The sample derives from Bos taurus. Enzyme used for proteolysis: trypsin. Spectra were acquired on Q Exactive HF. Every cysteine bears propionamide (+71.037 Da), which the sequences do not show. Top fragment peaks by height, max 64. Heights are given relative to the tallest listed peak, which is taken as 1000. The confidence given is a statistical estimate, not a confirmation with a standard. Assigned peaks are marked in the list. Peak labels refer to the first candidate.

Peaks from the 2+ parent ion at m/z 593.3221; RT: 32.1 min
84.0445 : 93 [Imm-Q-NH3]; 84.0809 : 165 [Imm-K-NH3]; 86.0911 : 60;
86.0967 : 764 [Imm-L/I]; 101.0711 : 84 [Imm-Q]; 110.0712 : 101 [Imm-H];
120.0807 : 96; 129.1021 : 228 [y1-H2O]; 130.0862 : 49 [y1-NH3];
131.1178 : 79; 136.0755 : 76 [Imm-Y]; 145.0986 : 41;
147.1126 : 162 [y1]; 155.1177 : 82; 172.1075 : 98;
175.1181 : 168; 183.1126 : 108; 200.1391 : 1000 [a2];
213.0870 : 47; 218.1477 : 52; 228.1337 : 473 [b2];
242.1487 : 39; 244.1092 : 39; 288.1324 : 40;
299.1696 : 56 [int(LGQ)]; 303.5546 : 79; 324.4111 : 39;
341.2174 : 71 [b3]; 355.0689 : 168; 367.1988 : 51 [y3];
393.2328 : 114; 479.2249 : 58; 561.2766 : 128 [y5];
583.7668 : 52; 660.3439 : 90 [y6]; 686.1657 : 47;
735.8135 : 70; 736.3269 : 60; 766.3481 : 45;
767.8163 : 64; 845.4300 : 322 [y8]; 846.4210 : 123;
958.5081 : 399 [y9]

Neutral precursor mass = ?
The neutral mass is 1184.630 Da, from (m/z − 1.00728) × 2.

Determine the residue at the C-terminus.
K, lysine.

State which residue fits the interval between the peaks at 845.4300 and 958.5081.
Gap of 113.0781 observed, consistent with residue mass 113.0841 for leucine or isoleucine (L/I).

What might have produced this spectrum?
1. NILGQVGHGYK [firm, 99%]

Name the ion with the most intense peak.
Peak m/z 200.1391 -> a2: the first 2 residues (NI), charge 1+, minus CO.

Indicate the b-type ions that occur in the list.
b2 and b3.